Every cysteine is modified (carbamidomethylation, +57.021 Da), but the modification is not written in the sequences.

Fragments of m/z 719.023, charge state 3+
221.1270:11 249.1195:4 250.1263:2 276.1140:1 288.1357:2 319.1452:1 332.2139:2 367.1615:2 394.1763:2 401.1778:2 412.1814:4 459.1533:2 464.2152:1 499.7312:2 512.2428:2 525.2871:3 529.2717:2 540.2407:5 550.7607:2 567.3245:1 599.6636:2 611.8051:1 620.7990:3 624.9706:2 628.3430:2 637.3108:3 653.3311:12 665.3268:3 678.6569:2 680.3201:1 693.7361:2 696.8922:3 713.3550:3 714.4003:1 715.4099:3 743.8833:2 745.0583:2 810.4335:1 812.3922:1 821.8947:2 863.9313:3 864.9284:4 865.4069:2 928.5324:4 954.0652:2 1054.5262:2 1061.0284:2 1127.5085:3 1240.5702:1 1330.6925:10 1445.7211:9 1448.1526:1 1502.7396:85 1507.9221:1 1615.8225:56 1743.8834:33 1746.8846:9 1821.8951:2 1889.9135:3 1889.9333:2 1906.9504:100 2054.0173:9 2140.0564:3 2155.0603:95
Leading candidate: TFYQIGDSWEK(hib)FVHGVR
Match confidence: 90%
Molecular formula: C101H143N25O28 | Calculated mass: 2154.0534 Da | Matched intensity: 83% | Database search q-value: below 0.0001 | Protein: Fibronectin (Fn1, P11276)
Ion assignments: 714.4003 y6, 928.5324 y7, 1330.6925 y10, 1445.7211 y11, 1502.7396 y12, 1615.8225 y13, 1743.8834 y14, 1906.9504 y15, 2054.0173 y16, 249.1195 b2, 412.1814 b3, 540.2407 b4, 653.3311 b5, 863.9313 y14-NH3++, 1889.9135 y15-NH3, 394.1763 b3-H2O, 221.1270 a2, 713.3550 parent-NH3+++, 2155.0603 parent

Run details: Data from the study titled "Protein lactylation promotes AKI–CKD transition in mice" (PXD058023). The sample comes from Mus musculus. Experimental condition: material: kidney. Protease used: trypsin. Instrument for these spectra: timsTOF Pro. Fragments with a clear isotope pattern were recalculated as singly charged ions.